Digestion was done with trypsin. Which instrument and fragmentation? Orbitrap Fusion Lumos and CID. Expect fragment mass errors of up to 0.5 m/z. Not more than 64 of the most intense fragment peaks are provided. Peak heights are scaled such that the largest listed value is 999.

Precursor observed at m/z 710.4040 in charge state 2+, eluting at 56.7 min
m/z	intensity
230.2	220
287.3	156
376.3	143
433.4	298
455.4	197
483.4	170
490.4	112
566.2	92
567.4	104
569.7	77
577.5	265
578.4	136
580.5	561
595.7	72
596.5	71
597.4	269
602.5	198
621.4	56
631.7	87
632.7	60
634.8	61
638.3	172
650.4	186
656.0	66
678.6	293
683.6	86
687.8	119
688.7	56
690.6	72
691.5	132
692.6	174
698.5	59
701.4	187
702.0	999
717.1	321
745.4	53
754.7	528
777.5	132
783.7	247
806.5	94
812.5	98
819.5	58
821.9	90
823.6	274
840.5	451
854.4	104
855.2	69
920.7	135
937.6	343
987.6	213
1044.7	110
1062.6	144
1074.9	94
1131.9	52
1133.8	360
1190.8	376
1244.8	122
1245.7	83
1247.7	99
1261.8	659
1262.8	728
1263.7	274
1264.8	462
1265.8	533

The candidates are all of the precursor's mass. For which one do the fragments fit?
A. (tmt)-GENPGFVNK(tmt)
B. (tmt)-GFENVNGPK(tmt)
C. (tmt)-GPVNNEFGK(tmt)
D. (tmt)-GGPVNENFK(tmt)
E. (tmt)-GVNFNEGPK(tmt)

Candidate C.

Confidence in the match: 99%
Fragment ions: 287.3 -> b1; 376.3 -> y1; 433.4 -> y2; 455.4 -> a3; 483.4 -> b3; 567.4 -> y8(2+); 580.5 -> y3; 597.4 -> b4; 691.5 -> y4-H2O; 701.4 -> prec-H2O(2+); 806.5 -> y5-NH3; 812.5 -> a6; 823.6 -> y5; 840.5 -> b6; 937.6 -> y6; 987.6 -> b7; 1044.7 -> b8; 1133.8 -> y8